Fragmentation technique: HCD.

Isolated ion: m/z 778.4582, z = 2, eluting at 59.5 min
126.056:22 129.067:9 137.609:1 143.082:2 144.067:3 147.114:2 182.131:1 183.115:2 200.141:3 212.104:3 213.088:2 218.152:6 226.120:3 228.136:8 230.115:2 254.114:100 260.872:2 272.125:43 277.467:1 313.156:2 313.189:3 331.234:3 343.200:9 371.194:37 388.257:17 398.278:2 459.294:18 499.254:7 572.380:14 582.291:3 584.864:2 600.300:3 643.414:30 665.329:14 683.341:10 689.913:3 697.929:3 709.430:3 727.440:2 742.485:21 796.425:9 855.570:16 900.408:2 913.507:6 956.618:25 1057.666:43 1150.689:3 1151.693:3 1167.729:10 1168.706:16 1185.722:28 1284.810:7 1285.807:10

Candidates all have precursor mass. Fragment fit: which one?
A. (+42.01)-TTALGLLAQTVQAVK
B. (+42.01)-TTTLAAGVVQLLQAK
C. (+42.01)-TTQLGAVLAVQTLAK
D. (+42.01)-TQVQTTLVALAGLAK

D, namely (+42.01)-TQVQTTLVALAGLAK. Ion matches (b and y): 2 for A, 5 for B, 4 for C and 19 for D.

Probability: 99%
Peak annotations:
| m/z | ion |
|---|---|
| 147.114 | y1 |
| 218.152 | y2 |
| 331.234 | y3 |
| 388.257 | y4 |
| 459.294 | y5 |
| 572.380 | y6 |
| 643.414 | y7 |
| 742.485 | y8 |
| 855.570 | y9 |
| 956.618 | y10 |
| 1057.666 | y11 |
| 1185.722 | y12 |
| 1284.810 | y13 |
| 144.067 | b1 |
| 272.125 | b2 |
| 371.194 | b3 |
| 499.254 | b4 |
| 600.300 | b5 |
| 913.507 | b8 |
| 200.141 | y2-H2O |
| 1167.729 | y12-H2O |
| 1168.706 | y12-NH3 |
| 697.929 | y14-H2O^2 |
| 254.114 | b2-H2O |
| 582.291 | b5-H2O |
| 683.341 | b6-H2O |
| 796.425 | b7-H2O |
| 343.200 | a3 |
| 129.067 | int(AG) |
| 212.104 | int(QT-H2O) |
| 228.136 | int(QV) |
| 230.115 | int(QT) |
| 313.189 | int(ALAG) |
| 1285.807 | y13+i |